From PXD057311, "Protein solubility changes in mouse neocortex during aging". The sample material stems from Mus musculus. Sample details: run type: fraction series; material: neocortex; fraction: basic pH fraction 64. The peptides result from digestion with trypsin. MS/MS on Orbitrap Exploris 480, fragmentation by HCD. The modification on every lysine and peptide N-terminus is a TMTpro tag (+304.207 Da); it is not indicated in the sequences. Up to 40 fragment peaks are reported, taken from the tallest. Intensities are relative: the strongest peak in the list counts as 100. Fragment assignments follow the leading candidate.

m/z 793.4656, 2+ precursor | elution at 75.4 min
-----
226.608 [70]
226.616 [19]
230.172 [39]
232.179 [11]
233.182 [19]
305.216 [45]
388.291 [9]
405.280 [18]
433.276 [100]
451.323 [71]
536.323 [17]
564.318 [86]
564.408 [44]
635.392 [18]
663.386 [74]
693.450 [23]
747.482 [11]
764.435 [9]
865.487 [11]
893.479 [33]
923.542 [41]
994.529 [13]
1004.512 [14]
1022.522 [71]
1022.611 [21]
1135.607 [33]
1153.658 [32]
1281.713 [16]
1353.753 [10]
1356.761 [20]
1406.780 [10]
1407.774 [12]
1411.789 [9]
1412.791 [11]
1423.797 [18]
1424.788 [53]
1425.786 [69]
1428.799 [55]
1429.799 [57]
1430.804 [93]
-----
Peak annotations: intact tag at 305.216, a1 at 405.280, b1 at 433.276, y1 at 451.323, a2 at 536.323, b2 at 564.318, y2 at 564.408, a3 at 635.392, b3 at 663.386, y3 at 693.450, a5 at 865.487, b5 at 893.479, y5 at 923.542, a6 at 994.529, b6-H2O at 1004.512, b6 at 1022.522, y6 at 1022.611, b7 at 1135.607, y7 at 1153.658
Proposed sequence: QMVETELK (98%)
Modified residues: only the fixed ones
Order not fixed by the main ion series: E4-T5